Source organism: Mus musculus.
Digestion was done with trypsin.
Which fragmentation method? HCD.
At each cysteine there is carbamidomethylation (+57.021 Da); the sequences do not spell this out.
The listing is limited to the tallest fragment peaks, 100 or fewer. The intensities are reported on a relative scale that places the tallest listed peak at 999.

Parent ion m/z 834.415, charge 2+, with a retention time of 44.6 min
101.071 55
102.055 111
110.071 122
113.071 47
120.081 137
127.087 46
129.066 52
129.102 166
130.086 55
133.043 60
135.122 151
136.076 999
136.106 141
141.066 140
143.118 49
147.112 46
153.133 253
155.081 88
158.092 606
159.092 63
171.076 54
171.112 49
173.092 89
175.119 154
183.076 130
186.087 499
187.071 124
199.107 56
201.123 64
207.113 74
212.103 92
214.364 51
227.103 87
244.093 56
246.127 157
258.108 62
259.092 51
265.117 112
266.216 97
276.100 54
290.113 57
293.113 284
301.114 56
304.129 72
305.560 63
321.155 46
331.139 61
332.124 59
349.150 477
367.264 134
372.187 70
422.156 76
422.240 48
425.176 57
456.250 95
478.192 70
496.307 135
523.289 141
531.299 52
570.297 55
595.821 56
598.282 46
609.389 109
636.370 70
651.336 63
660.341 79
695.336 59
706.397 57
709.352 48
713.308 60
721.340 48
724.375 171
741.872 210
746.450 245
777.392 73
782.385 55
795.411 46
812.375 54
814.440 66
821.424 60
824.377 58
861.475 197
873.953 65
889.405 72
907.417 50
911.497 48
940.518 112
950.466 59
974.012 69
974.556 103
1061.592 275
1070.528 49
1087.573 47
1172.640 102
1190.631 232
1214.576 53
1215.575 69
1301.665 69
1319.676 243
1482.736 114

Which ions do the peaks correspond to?
| m/z | ion |
|---|---|
| 153.133 | y1 |
| 266.216 | y2 |
| 367.264 | y3 |
| 496.307 | y4 |
| 609.389 | y5 |
| 746.450 | y6 |
| 861.475 | y7 |
| 974.556 | y8 |
| 1061.592 | y9 |
| 531.299 | y9(2+) |
| 1190.631 | y10 |
| 595.821 | y10(2+) |
| 1319.676 | y11 |
| 660.341 | y11(2+) |
| 1482.736 | y12 |
| 741.872 | y12(2+) |
| 777.392 | y13(2+) |
| 186.087 | b2 |
| 349.150 | b3 |
| 478.192 | b4 |
| 135.122 | y1-H2O |
| 136.106 | y1-NH3 |
| 422.240 | y7-H2O(2+) |
| 1301.665 | y11-H2O |
| 651.336 | y11-H2O(2+) |
| 331.139 | b3-H2O |
| 332.124 | b3-NH3 |
| 158.092 | a2 |
| 321.155 | a3 |
| 201.123 | int SL |
| 259.092 | int EE |
| 265.117 | int YE-CO |
| 293.113 | int YE |
| 422.156 | int YEE |
| 102.055 | E immonium |
| 110.071 | H immonium |
| 136.076 | Y immonium |

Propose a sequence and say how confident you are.
NAYEESLDHLETLK[+6.0201]
Conf.: 99%

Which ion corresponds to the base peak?
The ion observed at m/z 136.076 is Y immonium. It represents the immonium ion of tyrosine.

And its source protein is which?
Myosin-1 (Myh1, Q5SX40), residues 1493 to 1506.